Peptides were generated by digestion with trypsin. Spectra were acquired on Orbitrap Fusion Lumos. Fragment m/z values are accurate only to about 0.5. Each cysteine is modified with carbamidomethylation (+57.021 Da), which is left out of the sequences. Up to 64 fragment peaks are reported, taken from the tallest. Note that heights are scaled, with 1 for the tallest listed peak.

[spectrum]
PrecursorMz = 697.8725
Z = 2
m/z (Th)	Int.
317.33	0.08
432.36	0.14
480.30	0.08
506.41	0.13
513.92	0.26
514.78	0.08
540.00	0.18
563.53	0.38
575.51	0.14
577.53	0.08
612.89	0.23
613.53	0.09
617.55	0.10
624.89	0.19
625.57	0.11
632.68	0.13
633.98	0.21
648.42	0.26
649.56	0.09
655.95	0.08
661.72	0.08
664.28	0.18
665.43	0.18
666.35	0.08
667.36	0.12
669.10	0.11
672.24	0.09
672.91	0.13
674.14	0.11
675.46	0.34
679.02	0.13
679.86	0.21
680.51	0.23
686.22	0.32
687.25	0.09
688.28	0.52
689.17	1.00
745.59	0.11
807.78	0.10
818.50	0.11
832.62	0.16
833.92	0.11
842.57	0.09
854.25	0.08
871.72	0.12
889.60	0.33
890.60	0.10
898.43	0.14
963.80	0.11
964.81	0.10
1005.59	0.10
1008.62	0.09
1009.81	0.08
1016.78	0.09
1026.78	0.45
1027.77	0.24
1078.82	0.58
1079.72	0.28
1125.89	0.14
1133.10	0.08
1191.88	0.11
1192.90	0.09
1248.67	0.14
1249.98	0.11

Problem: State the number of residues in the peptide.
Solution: Number of residues: 13.

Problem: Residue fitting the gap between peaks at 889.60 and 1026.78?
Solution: Observed difference: 137.18. Matching residue: histidine (H). Residue mass: 137.06.

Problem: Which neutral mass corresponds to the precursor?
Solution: 1393.730 Da; that is (m/z − 1.00728) times 2.

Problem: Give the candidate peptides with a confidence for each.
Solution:
1. AVVVHADRDDLGK: 0.99

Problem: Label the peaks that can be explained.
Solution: y_3 at 317.33; y_4 at 432.36; b_5 at 506.41; y_9^2 at 513.92; y_10^2 at 563.53; b_6 at 577.53; prec-18^2 at 689.17; y_7 at 818.50; y_8 at 889.60; y_8 M+1 at 890.60; b_9 at 963.80; y_9-18 at 1008.62; y_9 at 1026.78; y_9 M+1 at 1027.77; b_10 at 1078.82; b_10 M+1 at 1079.72; y_10 at 1125.89; b_11 at 1191.88; b_11 M+1 at 1192.90; b_12 at 1248.67

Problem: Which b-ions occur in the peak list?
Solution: b5, b6, b9, b10, b11 and b12.

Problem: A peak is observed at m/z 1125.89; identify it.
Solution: At m/z 1125.89 the ion is y_10, which denotes the last 10 residues (VHADRDDLGK), charge 1+.

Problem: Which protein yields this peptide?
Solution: Superoxide dismutase [Cu-Zn] (SELMODRAFT_271798, D8RT63), residues 115 to 127.

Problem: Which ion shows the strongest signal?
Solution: The peak at m/z 689.17 is the ion prec-18^2, which here means the whole peptide after loss of water.